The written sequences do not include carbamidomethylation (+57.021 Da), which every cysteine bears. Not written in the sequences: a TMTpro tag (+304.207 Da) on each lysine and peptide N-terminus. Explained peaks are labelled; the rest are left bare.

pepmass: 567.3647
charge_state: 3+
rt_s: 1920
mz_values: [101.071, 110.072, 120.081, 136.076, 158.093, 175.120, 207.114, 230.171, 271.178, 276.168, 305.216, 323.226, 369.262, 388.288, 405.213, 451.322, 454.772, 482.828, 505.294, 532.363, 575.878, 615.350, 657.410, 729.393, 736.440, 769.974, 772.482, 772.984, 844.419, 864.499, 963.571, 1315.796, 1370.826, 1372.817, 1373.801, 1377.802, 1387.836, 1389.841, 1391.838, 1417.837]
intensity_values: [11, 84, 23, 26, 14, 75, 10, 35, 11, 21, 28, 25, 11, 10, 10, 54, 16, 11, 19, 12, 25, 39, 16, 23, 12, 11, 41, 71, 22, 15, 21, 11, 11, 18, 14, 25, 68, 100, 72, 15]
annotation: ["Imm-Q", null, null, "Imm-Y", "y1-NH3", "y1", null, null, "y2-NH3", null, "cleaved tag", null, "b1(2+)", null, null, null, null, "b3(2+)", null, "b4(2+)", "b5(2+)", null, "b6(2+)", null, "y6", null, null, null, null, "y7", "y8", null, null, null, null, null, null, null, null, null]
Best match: KVQVSYVIR (99%)
Formula: C66[13C]14H136N16[15N]4O19
Theoretical neutral mass: 1699.0642 Da
Explained intensity: 25%
Bonds covered: 7 of 8
Measured neutral mass: 1699.072 Da

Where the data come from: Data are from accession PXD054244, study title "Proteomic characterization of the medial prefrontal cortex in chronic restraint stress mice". Organism of origin: Mus musculus. Sample conditions: material: medial prefrontal cortex. Protease for the digest: trypsin. The data come from Orbitrap Fusion Lumos.